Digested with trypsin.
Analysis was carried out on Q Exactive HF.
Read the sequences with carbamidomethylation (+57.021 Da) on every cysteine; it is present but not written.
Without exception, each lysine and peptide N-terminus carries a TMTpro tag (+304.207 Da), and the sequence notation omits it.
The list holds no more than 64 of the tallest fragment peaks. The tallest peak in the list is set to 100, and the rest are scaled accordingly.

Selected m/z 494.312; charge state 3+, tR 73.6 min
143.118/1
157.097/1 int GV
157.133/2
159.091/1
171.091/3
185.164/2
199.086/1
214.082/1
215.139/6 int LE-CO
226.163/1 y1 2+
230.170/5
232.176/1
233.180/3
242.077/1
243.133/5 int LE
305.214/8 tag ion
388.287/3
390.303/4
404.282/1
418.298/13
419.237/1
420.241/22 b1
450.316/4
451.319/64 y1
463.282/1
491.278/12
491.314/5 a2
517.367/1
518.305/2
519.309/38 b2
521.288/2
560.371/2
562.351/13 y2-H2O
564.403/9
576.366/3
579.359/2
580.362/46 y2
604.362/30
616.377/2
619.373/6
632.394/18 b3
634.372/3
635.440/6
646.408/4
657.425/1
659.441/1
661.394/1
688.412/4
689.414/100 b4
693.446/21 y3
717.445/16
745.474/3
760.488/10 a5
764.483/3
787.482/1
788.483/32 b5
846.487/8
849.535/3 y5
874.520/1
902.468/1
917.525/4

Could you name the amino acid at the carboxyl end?
Lysine, i.e. K.

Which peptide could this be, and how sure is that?
DVIGVLEK (confident)
Apparently also in the isolation window: GELLEAIK, 3+, precursor 494.31. Ions: b2 491.28, y2 564.40, b3 604.36, y3 635.44, b4 717.45, y4 764.48, b5 846.49, b6 917.53